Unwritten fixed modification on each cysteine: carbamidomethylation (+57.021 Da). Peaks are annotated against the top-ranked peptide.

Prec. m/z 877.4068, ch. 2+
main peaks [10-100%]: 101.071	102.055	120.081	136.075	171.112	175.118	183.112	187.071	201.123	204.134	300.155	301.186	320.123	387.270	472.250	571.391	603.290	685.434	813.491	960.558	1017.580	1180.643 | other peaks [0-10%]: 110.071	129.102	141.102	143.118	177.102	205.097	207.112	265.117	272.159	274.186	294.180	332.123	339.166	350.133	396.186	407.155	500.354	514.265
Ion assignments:
imm. Q 101.071
a(1) 102.055
imm. F 120.081
y(1)-H2O 129.102
imm. Y 136.075
a(2) 201.123
y(2) 294.180
b(3)-H2O 339.166
b(4)-H2O 396.186
y(4) 514.265
Peptide matches:
1. EVQGFESSTFQGYFK	60%

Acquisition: Sample from Rattus norvegicus. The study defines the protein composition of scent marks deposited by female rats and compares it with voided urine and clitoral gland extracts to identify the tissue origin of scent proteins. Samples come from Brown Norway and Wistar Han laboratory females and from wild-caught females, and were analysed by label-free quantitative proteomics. Digest: trypsin.